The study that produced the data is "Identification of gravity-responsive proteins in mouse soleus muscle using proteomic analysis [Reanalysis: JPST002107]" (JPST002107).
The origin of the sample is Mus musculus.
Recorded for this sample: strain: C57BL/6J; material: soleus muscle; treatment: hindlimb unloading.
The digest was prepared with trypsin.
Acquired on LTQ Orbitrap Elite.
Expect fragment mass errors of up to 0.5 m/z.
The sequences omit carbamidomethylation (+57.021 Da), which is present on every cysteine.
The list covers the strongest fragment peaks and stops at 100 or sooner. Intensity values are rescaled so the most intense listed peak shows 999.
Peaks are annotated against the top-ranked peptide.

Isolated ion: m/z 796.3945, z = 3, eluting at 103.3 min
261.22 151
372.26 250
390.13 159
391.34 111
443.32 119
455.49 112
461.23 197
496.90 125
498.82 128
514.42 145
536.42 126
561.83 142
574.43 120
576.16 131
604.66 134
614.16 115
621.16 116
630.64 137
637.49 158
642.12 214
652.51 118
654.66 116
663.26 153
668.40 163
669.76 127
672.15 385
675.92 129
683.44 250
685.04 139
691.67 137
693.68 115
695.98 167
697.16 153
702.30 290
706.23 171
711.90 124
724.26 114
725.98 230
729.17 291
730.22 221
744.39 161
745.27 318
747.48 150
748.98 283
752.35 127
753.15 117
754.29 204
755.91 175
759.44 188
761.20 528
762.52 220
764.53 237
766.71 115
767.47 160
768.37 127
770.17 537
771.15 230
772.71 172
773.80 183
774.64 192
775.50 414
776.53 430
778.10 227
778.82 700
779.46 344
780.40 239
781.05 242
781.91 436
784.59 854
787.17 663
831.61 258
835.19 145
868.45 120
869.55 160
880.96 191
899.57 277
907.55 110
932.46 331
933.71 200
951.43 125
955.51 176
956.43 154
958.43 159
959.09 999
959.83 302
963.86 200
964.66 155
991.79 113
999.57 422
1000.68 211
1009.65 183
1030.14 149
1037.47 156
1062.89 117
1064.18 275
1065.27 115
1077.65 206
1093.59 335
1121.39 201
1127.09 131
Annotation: 261.22 -> y3, 390.13 -> y4, 461.23 -> y5, 574.43 -> y6, 702.30 -> y7, 932.46 -> y9, 745.27 -> y14^2, 672.15 -> b11^2, 778.82 -> b13^2, 907.55 -> b15^2, 999.57 -> b17^2, 1064.18 -> b18^2, 752.35 -> b6-18, 514.42 -> b8^2 or y10-18^2, 770.17 -> b6 or b13-18^2
Rank 1: (+43.01)-ENKNLQQEISDLTEQIAEGGK (prob. 85%)
Elemental formula: C98H163N29O40
Mass error: +0.2 ppm
Observed mass: 2386.162 Da
Order not shown by the fragments: E1-Q7, E8-D11, G19-K21